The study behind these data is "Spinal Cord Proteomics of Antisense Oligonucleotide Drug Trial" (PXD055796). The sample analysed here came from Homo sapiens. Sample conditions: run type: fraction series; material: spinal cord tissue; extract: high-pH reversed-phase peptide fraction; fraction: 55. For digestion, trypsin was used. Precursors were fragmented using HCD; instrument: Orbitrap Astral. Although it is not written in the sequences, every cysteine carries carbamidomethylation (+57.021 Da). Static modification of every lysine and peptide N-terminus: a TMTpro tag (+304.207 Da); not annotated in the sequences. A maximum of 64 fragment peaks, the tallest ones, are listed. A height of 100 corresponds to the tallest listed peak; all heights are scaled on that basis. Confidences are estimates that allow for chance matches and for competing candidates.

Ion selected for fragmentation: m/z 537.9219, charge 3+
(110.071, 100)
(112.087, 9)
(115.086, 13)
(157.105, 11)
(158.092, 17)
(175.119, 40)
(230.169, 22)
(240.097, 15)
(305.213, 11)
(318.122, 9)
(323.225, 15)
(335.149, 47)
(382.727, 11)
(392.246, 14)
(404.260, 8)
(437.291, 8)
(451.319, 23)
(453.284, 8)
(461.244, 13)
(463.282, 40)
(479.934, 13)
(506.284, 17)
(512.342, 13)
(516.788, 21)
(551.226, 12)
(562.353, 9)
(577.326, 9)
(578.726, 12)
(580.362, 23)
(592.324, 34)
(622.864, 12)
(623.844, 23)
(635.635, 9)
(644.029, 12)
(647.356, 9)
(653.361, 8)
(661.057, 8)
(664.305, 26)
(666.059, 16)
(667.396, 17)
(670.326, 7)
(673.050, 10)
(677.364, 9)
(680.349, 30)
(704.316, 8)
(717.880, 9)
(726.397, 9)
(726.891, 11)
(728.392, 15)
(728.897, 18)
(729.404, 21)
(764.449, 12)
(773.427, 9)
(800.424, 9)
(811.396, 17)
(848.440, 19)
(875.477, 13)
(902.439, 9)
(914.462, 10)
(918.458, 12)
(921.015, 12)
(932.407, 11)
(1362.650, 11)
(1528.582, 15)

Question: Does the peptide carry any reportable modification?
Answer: Nope.

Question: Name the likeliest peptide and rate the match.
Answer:
- SNSSMHITDCR - very high

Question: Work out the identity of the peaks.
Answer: 110.071: imm H, 335.149: y2, 175.119: y1, 680.349: b4, 664.305: y5, 158.092: y1-NH3, 811.396: b5, 506.284: b2, 392.246: b1, 551.226: y4, 305.213: whole tag, 932.407: y7, 318.122: y2-NH3, 112.087: imm R-NH3